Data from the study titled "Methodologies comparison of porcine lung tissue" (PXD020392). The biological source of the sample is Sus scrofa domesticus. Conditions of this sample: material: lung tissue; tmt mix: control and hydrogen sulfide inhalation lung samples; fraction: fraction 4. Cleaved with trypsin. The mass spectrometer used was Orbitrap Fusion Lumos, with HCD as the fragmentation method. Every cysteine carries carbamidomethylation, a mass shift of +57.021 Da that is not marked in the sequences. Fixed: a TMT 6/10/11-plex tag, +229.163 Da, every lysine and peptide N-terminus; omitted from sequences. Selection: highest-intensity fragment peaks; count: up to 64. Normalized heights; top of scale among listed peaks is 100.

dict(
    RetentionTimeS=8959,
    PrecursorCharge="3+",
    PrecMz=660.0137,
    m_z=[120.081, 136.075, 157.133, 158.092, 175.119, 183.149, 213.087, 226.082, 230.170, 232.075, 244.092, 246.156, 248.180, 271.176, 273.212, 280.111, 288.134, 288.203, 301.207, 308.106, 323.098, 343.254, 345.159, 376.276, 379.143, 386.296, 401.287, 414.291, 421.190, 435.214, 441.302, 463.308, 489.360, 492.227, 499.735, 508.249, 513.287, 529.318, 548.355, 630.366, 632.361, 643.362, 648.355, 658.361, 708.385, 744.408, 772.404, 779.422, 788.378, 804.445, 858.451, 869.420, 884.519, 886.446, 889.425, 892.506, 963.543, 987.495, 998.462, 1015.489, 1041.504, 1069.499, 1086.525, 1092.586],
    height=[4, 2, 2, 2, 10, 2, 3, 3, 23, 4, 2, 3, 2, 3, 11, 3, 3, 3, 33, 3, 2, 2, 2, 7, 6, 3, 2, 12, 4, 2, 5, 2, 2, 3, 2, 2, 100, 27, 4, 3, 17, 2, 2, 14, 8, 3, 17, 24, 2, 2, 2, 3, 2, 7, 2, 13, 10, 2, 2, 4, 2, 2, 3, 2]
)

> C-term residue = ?
Residue: arginine (R).

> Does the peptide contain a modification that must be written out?
None.

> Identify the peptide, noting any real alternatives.
1. AIDENNEAIACFLIR: 99%

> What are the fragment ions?
y1 = 175.119; y2 = 288.203; y3 = 401.287; y4 = 548.355; y5 = 708.385; y6 = 779.422; y7 = 892.506; y8 = 963.543; y9 = 1092.586; b1 = 301.207; b2 = 414.291; b3 = 529.318; b4 = 658.361; b5 = 772.404; b6 = 886.446; b7 = 1015.489; b8 = 1086.525; y1-NH3 = 158.092; y2-NH3 = 271.176; b6-NH3 = 869.420; b7-NH3 = 998.462; b8-NH3 = 1069.499; a1 = 273.212; a2 = 386.296; a4 = 630.366; a5 = 744.408; a6 = 858.451; a7 = 987.495; int. EN-H2O = 226.082; int. AC = 232.075; int. EN = 244.092; int. CF-CO = 280.111; int. CF = 308.106; int. IAC = 345.159; int. ACF = 379.143; int. CFL = 421.190; int. IACF = 492.227; imm. F = 120.081; tag ion = 230.170

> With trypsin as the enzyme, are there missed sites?
It has none.